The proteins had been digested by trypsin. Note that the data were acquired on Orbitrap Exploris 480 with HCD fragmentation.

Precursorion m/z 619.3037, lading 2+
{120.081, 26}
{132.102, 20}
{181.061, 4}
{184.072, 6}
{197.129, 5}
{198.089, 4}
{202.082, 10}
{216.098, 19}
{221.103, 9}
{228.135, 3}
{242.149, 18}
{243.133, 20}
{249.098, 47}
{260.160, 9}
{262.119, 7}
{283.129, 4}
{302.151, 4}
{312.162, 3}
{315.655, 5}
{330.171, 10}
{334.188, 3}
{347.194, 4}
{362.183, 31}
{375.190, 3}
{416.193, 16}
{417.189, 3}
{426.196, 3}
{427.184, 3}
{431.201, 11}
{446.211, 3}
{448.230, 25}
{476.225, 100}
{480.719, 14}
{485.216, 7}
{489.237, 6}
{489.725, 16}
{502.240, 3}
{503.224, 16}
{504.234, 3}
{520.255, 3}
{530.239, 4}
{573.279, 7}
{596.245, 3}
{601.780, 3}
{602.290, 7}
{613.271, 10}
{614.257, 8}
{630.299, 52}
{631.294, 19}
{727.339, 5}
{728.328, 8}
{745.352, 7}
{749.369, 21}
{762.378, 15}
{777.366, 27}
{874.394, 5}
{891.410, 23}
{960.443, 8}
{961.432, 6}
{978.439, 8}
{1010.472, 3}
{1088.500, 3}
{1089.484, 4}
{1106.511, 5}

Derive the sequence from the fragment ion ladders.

Precursor m/z = 619.3037, charge = 2+, neutral mass = 1236.593 Da.

Reading from the C-terminal end, the y series starts at water plus a proton (19.018):
y1 132.102: +113.084 = L/I
y2 260.160: +128.058 = Q
y3 347.194: +87.034 = S
y(n) 762.378: +415.184 = an unresolved gap
How far from the last y ion to MH+? 475.22 = an unresolved gap

b ions in order from the N-terminus, measured from a proton (1.007):
b2 249.098: +248.091 = possibly M(+15.99) + T
b3 362.183: +113.085 = L/I
b4 476.225: +114.042 = N
b5 573.279: +97.054 = P
b6 630.299: +57.020 = G
b7 777.366: +147.067 = F
b8 891.410: +114.044 = N
b9 978.439: +87.029 = S
b10 1106.511: +128.072 = Q
Taking water and the last b ion from MH+ leaves 113.08 = L/I

These singly charged ions give only part of the sequence: [248.091]LNPGFNSQL. Leu and Ile weigh the same, so both are written L.

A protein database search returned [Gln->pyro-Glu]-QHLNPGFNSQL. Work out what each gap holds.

248.091 = [Gln->pyro-Glu]-QH (calculated 248.091)
Peptide mass: 1236.589 Da (calculated).

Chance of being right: 99%
Identified fragments:
- 120.08: imm. F
- 132.10: y1
- 184.07: int NS-H2O
- 198.09: int SQ-H2O
- 202.08: int NS
- 216.10: int SQ
- 221.10: a2
- 228.14: int LN
- 242.15: y2-H2O
- 243.13: y2-NH3
- 249.10: b2
- 260.16: y2
- 262.12: int FN
- 302.15: int PGF
- 315.66: b6^2+
- 334.19: a3
- 347.19: y3
- 362.18: b3
- 416.19: int NPGF
- 446.21: b8^2+
- 448.23: a4
- 476.23: b4
- 480.72: b9-H2O^2+
- 489.73: b9^2+
- 503.22: int PGFNS
- 573.28: b5
- 613.27: b6-NH3
- 630.30: b6
- 745.35: y7-NH3
- 749.37: a7
- 762.38: y7
- 777.37: b7
- 891.41: b8
- 978.44: b9
- 1088.50: b10-H2O
- 1089.48: b10-NH3
- 1106.51: b10